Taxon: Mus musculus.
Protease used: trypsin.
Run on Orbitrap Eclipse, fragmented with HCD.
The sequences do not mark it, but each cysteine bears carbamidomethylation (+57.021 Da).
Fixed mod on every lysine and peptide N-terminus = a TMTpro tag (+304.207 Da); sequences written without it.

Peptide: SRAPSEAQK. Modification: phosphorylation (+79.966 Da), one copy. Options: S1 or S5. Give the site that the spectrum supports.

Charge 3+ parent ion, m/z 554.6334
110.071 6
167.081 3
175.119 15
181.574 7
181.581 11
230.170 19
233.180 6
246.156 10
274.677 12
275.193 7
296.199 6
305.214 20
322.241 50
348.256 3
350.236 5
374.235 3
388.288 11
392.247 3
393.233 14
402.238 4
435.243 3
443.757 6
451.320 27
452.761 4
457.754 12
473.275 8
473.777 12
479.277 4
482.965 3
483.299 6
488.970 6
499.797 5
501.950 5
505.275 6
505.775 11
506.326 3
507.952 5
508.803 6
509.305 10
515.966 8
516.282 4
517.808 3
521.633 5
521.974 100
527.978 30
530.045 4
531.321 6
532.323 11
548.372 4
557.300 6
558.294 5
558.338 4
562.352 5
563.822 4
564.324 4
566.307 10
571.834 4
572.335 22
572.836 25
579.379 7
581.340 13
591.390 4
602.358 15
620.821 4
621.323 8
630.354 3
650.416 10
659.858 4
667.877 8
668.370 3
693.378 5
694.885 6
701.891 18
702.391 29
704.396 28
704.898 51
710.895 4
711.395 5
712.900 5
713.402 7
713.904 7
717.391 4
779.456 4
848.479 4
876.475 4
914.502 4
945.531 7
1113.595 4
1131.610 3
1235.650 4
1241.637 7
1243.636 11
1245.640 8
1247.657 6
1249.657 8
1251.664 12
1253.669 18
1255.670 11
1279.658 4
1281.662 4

The position is S5, as in SRAPS(ph)EAQK. Take b(2)++ at 274.677 and b(1)+ at 392.247: this evidence fits S5 and not S1.

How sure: firm, 99%
What each peak is:
* 451.32 = y(1)+
* 579.38 = y(2)+
* 650.42 = y(3)+
* 779.46 = y(4)+
* 392.25 = b(1)+
* 274.68 = b(2)++
* 562.35 = y(2)-NH3+
* 848.48 = y(5)-H3PO4+
* 945.53 = y(6)-H3PO4+
* 473.28 = y(6)-H3PO4++
* 531.32 = b(2)-NH3+
* 602.36 = b(3)-NH3+
* 393.23 = b(5)-H3PO4++
* 914.50 = b(6)-H3PO4+
* 457.75 = b(6)-H3PO4++
* 1113.60 = b(8)-H3PO4+
* 557.30 = b(8)-H3PO4++
* 591.39 = a(3)+
* 521.97 = parent-H3PO4+++
* 305.21 = cleaved tag